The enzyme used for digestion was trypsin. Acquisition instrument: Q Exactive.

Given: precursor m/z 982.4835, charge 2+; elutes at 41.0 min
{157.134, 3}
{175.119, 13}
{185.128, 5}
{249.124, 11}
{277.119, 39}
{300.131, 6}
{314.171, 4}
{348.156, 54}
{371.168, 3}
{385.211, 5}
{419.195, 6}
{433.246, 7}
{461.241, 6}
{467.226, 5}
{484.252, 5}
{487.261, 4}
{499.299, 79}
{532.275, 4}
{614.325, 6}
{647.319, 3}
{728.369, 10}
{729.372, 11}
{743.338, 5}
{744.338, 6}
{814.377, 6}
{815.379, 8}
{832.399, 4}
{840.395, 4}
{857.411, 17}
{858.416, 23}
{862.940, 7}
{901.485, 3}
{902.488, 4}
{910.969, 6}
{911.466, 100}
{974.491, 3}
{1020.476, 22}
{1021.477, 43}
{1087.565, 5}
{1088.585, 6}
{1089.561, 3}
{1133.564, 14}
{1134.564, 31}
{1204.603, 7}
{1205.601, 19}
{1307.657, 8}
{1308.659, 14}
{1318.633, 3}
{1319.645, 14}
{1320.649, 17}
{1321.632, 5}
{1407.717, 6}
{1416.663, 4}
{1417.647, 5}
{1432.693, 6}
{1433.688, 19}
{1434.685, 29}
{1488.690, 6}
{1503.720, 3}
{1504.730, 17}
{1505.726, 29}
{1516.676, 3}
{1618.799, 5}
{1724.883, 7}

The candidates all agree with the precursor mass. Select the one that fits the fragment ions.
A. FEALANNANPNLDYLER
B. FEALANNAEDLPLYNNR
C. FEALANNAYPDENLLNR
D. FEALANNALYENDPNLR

D
b and y ions that find a matching peak: 10 for A, 10 for B, 10 for C and 15 for D.

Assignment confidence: very strong
Fragment ions:
499.299 → y4+
348.156 → b3+
277.119 → b2+
1020.476 → y8+
857.411 → y7+
1133.564 → y9+
175.119 → y1+
249.124 → a2+
728.369 → y6+
1204.603 → y10+
433.246 → a4+
461.241 → b4+
300.131 → ANN internal
614.325 → y5+
1432.693 → y12+
814.377 → b8-NH3+
385.211 → EALA internal
743.338 → b7-NH3+
532.275 → b5+
314.171 → EAL internal
1503.720 → y13+
371.168 → ANNA internal
1318.633 → y11+